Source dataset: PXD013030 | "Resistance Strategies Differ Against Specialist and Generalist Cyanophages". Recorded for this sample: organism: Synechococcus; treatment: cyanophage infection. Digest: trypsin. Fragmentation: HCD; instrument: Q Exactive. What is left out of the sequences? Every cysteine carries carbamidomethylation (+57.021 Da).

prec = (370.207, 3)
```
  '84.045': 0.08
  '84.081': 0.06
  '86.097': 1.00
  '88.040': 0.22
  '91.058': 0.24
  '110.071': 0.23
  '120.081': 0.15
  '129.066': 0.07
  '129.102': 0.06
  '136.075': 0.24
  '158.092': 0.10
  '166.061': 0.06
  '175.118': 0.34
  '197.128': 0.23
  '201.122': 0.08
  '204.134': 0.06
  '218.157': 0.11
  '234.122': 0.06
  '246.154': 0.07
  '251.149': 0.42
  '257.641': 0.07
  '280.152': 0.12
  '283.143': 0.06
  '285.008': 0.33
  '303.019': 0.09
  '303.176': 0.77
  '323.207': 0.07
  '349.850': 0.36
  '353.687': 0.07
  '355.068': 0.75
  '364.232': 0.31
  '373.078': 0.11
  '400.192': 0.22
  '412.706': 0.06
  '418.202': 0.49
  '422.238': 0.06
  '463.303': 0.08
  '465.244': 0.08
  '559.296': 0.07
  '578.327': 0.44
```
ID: LHLVDLDGAR [high]
Elemental formula: C48H81N15O15; Backbone bonds with an ion: 8 of 9; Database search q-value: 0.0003; Precursor neutral mass: 1107.599 Da; Residues the ladder does not order: L1-H2
Fragment assignments: 86.097 -> immonium L/I | 88.040 -> immonium D | 110.071 -> immonium H | 129.066 -> int. GA | 158.092 -> y(1)-NH3+ | 175.118 -> y(1)+ | 246.154 -> y(2)+ | 251.149 -> b(2)+ | 303.176 -> y(3)+ | 364.232 -> b(3)+ | 400.192 -> y(4)-H2O+ | 418.202 -> y(4)+ | 463.303 -> b(4)+ | 465.244 -> int. HLVD | 578.327 -> b(5)+